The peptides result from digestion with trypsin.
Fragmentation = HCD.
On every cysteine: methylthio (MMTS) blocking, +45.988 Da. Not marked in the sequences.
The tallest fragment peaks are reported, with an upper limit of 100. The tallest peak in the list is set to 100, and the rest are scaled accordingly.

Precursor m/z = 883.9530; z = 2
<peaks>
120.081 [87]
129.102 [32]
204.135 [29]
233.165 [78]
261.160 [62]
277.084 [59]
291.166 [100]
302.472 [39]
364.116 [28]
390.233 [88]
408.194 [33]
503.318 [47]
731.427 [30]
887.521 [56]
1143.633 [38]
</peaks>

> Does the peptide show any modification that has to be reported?
Reportable modification: yes; oxidation on M3.

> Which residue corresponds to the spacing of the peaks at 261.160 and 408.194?
The match is methionine (M) with oxidation: gap 147.034, residue mass 147.035.

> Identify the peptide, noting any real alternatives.
FIM[+15.9949]ESGAQGVEVIVSGK (prob. 99%)

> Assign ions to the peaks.
y2 = 204.135, y3 = 291.166, y4 = 390.233, y5 = 503.318, y7 = 731.427, y9 = 887.521, y12 = 1143.633, b2 = 261.160, b3 = 408.194, y1-H2O = 129.102, a2 = 233.165, M[+15.9949]E internal = 277.084, M[+15.9949]ES internal = 364.116, imm. F = 120.081

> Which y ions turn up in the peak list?
y2, y3, y4, y5, y7, y9 and y12.

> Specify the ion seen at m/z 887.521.
At m/z 887.521 the ion is y9, which denotes the last 9 residues (GVEVIVSGK), charge 1+.